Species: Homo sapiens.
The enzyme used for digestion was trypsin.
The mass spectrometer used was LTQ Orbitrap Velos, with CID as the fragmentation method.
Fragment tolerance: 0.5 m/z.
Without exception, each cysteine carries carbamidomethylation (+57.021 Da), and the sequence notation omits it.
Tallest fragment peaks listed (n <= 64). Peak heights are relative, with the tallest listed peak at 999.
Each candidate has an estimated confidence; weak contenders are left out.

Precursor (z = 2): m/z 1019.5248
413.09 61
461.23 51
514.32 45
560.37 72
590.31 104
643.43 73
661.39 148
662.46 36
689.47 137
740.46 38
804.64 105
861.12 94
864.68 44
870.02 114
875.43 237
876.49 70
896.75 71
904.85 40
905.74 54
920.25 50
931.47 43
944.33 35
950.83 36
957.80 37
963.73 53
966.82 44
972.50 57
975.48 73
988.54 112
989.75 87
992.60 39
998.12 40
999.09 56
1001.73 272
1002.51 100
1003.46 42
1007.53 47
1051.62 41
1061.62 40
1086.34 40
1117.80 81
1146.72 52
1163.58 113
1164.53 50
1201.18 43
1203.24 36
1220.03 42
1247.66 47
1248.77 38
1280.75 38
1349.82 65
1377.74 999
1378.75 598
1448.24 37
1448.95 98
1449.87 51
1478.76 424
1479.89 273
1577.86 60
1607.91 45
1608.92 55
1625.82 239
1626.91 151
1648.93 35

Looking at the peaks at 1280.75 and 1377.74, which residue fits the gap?
The spacing of 96.99 matches proline (P), whose residue mass is 97.05.

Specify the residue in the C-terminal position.
Arginine [R].

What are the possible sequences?
* DLALFTPYEIWVEATNR - firm

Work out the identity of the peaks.
1377.74: y11+, 1378.75: y11+ isotope, 1478.76: y12+, 1479.89: y12+ isotope, 1625.82: y13+, 875.43: y7+, 1626.91: y13+ isotope, 661.39: b6+, 689.47: y6+, 870.02: y14++, 1163.58: b10+, 988.54: y8+, 804.64: y13-H2O++, 590.31: y5+, 1448.95: b12+, 861.12: y14-H2O++, 643.43: b6-H2O+, 560.37: b5+, 876.49: y7+ isotope, 1349.82: b11+, 1577.86: b13+, 905.74: y15++, 461.23: y4+, 1449.87: b12+ isotope, 1164.53: b10+ isotope, 1607.91: y13-H2O+, 740.46: b7-H2O+, 1280.75: y10+, 662.46: b6+ isotope, 1648.93: b14+

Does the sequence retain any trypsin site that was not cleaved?
No.

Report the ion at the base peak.
For m/z 1377.74, the assignment is y11+: the last 11 residues (PYEIWVEATNR), charge 1+.